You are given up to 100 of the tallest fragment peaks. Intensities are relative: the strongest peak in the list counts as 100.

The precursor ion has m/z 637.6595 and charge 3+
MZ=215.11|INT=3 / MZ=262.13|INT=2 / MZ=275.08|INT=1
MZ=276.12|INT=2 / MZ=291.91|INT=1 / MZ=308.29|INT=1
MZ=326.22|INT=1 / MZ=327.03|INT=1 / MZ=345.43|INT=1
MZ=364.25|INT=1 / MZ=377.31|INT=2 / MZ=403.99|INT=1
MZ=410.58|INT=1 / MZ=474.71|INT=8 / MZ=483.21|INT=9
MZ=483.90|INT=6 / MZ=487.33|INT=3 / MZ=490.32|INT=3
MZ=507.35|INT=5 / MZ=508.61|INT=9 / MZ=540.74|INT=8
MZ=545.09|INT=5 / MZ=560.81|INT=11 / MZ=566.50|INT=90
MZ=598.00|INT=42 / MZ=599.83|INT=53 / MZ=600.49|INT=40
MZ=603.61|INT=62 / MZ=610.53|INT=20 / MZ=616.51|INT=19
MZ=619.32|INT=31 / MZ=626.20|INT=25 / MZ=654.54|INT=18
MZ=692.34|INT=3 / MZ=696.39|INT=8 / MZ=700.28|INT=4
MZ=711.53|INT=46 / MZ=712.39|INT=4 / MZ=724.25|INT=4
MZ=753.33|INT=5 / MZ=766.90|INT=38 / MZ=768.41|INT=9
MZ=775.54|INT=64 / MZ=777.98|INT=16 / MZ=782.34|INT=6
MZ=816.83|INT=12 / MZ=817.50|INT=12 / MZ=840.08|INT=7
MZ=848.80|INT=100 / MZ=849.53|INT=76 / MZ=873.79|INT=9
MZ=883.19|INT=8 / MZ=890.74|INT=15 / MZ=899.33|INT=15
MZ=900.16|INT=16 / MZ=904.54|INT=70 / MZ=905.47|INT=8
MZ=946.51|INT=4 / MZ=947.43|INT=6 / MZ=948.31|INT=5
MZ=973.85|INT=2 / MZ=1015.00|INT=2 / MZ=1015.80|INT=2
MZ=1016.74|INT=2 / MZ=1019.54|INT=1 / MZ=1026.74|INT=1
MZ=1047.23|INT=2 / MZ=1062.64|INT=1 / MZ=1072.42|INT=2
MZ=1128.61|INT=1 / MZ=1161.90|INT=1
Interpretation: LTM(ox)QNLNDRLASYLDK (prob. 95%)
Elemental formula: C81H135N23O28S
Calculated mass: 1909.9568 Da
Precursor error: -0.0 ppm
Intensity explained: 42%
Bond coverage: 10 of 15
Residues the ladder does not order: R9-L10, A11-D15
Ion assignments:
696.39: y6
483.21: y8^2+
540.74: y9^2+
598.00: y10^2+
654.54: y11^2+
711.53: y12^2+
775.54: y13^2+
848.80: y14^2+
566.50: y14^3+
899.33: y15^2+
215.11: b2
490.32: b4
946.51: b8
883.19: b15^2+
947.43: y8-H2O
840.08: y14-H2O^2+
700.28: b6-NH3
873.79: b15-H2O^2+
816.83: b14-H2O^2+ or b14-NH3^2+

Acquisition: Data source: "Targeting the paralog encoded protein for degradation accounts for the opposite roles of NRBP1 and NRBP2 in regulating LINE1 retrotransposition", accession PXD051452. The sample under study is from Homo sapiens. Cleaved with trypsin. Fragments were measured at unit resolution, so match them within 0.5 m/z.